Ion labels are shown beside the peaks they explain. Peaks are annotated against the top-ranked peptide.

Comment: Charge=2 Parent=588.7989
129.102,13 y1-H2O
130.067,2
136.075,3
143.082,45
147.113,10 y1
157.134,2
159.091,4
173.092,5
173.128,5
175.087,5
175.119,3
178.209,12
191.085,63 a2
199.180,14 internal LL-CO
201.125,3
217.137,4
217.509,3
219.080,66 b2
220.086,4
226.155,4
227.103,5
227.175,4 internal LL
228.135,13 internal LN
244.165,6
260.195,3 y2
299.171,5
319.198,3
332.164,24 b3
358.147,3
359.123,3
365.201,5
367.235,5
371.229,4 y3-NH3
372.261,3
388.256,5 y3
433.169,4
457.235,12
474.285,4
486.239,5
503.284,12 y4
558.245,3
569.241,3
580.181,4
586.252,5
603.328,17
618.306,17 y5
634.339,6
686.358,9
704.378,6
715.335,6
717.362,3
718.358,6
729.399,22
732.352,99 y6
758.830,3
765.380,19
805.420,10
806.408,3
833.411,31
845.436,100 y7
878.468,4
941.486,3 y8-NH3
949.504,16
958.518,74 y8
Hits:
  SMLLNDDQLK (confident, 99%)
Mods: none; Share of listed intensity explained: 61%; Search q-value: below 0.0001; Observed mass: 1175.583 Da

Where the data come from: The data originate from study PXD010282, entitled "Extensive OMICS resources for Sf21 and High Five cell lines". The study covers Spodoptera frugiperda and Trichoplusia ni. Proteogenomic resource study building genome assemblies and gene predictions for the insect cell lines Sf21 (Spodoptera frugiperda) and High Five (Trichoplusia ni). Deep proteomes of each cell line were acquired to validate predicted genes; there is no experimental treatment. Experimental condition: strain: High Five; material: cells; extract: tryptic peptides, high pH reversed-phase prefractionated; method: MaxQuant Andromeda peak list, HCD FTMS. Proteolytic enzyme: trypsin. Multiply charged fragments may be listed at their singly charged m/z, since the data were charge-deconvoluted.